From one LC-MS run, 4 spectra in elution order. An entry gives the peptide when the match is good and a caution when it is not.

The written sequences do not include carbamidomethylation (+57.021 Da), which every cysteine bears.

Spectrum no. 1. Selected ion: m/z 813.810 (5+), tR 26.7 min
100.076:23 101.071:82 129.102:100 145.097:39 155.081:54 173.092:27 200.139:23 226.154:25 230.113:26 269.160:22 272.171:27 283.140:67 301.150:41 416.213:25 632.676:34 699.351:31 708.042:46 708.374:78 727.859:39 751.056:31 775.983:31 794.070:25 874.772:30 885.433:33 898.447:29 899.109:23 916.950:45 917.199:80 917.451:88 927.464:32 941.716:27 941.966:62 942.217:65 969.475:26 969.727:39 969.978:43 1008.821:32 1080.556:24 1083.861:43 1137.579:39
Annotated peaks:
y16+++: 632.676
y18+++ +PE: 708.042
y19+++ +E: 751.056
y20+++ +E: 794.070
y22+++ +NQ: 874.772
y23+++ +A: 898.447
y24+++ +S: 927.464
y26+++ +DE: 1008.821
y28+++ +PK: 1083.861
b2 +AT: 173.092
b3 +Q: 301.150
y1-H2O: 129.102
b2-H2O: 155.081
b3-H2O: 283.140
b11-H2O: 1137.579
a2: 145.097
internal GEKT: 416.213
Q immonium: 101.071
y18+++ 13C: 708.374
Assignment: ATQVGEKTPKDESANQEEPEARVPAQSESVRRPWEK as its M+1 isotope
Confidence in the match: 90%
Alternative assignments: -
Mods: none; Chemical formula: C171H275N53O62; Protein: Vasodilator-stimulated phosphoprotein (VASP, P50552); Neutral mass: 4064.014 Da (M+1 peak)

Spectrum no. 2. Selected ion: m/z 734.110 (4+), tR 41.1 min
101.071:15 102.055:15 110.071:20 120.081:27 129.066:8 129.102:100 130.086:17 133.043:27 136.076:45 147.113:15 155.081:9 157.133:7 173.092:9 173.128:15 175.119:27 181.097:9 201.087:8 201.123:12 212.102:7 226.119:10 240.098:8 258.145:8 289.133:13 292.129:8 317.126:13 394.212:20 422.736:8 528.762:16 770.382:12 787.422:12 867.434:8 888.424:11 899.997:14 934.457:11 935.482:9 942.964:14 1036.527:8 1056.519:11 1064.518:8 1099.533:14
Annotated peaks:
y1 +K: 147.113
y6: 787.422
y6++: 394.212
y16++: 942.964
y19++ +AEI: 1099.533
b3 +VGC: 317.126
y1-NH3: 130.086
y2-NH3: 258.145
y6-NH3: 770.382
y16-NH3++: 934.457
a2: 129.102
a3: 289.133
internal AE-CO: 173.092
internal AE: 201.087
internal YQ: 292.129
Q immonium: 101.071
E immonium: 102.055
C(cam) immonium: 133.043
Y immonium: 136.076
Assignment: VGCKYQAEIPDRLVEGESDNRNQQK
Confidence in the match: 60%
Alternative assignments: -
Neutral mass: 2932.411 Da

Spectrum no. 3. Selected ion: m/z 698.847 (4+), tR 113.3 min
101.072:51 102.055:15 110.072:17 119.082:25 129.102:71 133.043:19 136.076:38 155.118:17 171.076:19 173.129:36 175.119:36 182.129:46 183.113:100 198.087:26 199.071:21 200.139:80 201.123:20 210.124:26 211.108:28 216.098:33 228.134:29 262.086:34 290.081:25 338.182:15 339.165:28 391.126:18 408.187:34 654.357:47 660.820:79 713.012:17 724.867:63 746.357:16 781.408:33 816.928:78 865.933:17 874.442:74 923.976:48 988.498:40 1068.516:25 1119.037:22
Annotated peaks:
y1 +R: 175.119
y11++: 660.820
y12++ +K: 724.867
y13++ +L: 781.408
y14++ +A: 816.928
y15++ +D: 874.442
y16++ +V: 923.976
y17++ +E: 988.498
y18++ +C: 1068.516
y19++ +T: 1119.037
y19+++: 746.357
b2 +QV: 228.134
y15-NH3++: 865.933
b2-H2O: 210.124
b2-NH3: 211.108
b3-H2O: 338.182
b3-NH3: 339.165
a1: 101.072
a2: 200.139
internal SL-CO: 173.129
internal SL-H2O: 183.113
internal QS-H2O: 198.087
internal SL: 201.123
internal QS: 216.098
internal TC: 262.086
internal CE: 290.081
internal TCE: 391.126
E immonium: 102.055
C(cam) immonium: 133.043
Assignment: QVQSLTCEVDALKGTNESLERQMR
Confidence in the match: 90%
Alternative assignments: -
Mods: only the fixed ones; Chemical formula: C113H194N36O42S2; Protein: Vimentin (VIM, P08670); Neutral mass: 2791.359 Da

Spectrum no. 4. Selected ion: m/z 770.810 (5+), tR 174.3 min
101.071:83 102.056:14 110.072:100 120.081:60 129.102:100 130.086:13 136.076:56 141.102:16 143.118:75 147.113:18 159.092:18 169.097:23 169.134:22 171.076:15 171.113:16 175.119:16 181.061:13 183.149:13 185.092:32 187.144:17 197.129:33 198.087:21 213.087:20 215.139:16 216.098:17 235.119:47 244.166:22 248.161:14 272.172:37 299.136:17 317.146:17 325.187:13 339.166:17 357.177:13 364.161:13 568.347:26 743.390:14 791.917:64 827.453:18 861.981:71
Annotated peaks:
y1 +K: 147.113
y2 +T: 248.161
y13++: 743.390
y14++ +P: 791.917
b3 +TSQ: 317.146
y1-H2O: 129.102
y1-NH3: 130.086
b2-H2O: 171.076
b3-H2O: 299.136
internal QLD: 357.177
internal PHE: 364.161
Q immonium: 101.071
E immonium: 102.056
H immonium: 110.072
Assignment: TSQLDPPALQAPRPLPQLLDDPHEVEKSGLLNMTK as its M+1 isotope
Confidence in the match: 55%
Alternative assignments: -
Neutral mass: 3849.014 Da (M+1 peak)

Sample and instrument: Taxon: Homo sapiens. Conditions of this sample: material: peripheral blood mononuclear cells; treatment: untreated control; extract: nuclear proteins; method: Q Exactive LC-MS/MS. The peptides come from proteins digested with trypsin. Fragmentation mode: HCD.